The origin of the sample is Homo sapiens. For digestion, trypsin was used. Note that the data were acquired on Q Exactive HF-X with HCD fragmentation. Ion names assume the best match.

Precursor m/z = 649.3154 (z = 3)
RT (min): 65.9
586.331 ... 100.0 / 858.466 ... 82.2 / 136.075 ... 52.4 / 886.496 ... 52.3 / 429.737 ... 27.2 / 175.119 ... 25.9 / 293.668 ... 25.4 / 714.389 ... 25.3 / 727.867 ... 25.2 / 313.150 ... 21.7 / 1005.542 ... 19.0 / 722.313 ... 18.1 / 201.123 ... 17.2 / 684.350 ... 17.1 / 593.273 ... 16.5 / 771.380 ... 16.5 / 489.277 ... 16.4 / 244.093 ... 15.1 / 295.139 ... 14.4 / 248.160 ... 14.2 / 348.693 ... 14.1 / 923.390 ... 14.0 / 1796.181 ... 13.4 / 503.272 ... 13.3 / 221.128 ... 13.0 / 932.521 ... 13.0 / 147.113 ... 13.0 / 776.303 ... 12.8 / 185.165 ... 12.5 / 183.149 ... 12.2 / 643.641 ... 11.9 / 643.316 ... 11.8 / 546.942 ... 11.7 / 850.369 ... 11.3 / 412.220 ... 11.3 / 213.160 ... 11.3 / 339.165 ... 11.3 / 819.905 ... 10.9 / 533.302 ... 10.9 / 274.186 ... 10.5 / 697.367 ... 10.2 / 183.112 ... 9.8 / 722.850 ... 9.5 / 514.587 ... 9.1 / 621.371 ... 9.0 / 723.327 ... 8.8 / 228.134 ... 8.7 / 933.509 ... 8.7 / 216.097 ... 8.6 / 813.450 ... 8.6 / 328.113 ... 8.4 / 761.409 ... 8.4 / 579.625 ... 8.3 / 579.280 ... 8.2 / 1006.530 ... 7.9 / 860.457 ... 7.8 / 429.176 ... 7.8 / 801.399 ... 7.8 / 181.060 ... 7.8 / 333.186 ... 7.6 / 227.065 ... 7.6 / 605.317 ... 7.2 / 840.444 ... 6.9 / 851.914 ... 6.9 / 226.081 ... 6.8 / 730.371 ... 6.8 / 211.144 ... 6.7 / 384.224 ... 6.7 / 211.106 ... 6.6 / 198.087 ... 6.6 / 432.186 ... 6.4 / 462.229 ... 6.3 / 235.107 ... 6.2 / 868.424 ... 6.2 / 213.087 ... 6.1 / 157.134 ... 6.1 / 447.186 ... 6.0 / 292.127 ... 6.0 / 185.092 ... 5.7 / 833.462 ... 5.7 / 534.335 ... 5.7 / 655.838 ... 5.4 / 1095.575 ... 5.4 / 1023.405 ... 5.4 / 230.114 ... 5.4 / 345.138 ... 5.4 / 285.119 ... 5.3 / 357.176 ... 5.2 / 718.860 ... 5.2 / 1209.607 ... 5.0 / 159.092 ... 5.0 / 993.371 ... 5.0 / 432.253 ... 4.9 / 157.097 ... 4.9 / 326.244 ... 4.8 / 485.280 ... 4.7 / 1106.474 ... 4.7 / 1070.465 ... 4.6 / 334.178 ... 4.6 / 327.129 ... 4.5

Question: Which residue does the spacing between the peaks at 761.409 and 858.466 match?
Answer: With a residue mass of 97.053, proline (P) matches the gap of 97.057.

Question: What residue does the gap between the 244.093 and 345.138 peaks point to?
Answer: The two peaks differ by 101.045; this matches threonine (T), residue mass 101.048.

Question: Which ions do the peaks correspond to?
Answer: 147.11 y1, 248.16 y2, 533.30 y4, 761.41 y6, 858.47 y7, 429.74 y7++, 1005.54 y8, 503.27 y8++, 1209.61 y10, 605.32 y10++, 655.84 y11++, 684.35 y12++, 727.87 y13++, 801.40 y14++, 851.91 y15++, 244.09 b2, 345.14 b3, 840.44 y7-H2O, 718.86 y13-H2O++, 226.08 b2-H2O, 227.07 b2-NH3, 327.13 b3-H2O, 328.11 b3-NH3, 923.39 b9-H2O, 1070.47 b10-H2O, 216.10 a2, 643.32 prec-H2O+++, 643.64 prec-NH3+++, 292.13 int(FSG)

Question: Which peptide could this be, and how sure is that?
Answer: QDTFSGTGFFPLDRETK - almost certain

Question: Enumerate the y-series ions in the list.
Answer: y1, y2, y4, y6, y7, y8, y10, y11, y12, y13, y14 and y15.